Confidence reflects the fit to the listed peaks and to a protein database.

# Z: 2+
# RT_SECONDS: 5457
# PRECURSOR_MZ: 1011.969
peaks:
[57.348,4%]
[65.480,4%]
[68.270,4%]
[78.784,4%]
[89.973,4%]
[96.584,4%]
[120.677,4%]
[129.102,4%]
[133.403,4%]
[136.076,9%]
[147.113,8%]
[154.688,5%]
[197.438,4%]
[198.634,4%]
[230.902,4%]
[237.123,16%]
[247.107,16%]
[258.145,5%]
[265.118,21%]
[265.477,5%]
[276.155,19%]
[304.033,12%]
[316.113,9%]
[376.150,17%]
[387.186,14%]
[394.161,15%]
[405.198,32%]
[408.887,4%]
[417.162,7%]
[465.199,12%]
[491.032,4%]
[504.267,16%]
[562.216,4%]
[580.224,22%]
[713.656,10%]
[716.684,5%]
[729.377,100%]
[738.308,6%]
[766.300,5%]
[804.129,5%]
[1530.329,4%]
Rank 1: YTEADWNVDSIPQVEEK
Confidence: 99%
Mods: none | Formula: C89H131N21O33 | Calculated monoisotopic mass: 2021.9218 Da | Bond coverage: 10 of 16 | From protein: D-lactaldehyde dehydrogenase (CNAG_02182, J9VN11) | Residues: 145-161 | Species: Cryptococcus neoformans | Order not shown by the fragments: Y1-T2, N7-I11, P12-Q13
Fragment annotation: 129.10 y1-H2O, 136.08 imm. Y, 147.11 y1, 237.12 a2, 247.11 b2-H2O, 258.15 y2-H2O, 265.12 b2, 276.16 y2, 316.11 internal-EAD, 376.15 b3-H2O, 387.19 y3-H2O, 394.16 b3, 405.20 y3, 417.16 internal-TEAD, 465.20 b4, 504.27 y4, 562.22 b5-H2O, 580.22 b5, 729.38 y6, 738.31 a6, 766.30 b6

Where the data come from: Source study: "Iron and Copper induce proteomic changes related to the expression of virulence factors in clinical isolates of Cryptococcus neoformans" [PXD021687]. This one is from Cryptococcus neoformans VNI. Sample conditions: strain: clinical isolate 2807 (VNI); material: cytoplasmic protein extract of yeast cells; medium: minimal medium. Protein digestion was performed with trypsin. Source instrument: Q Exactive HF.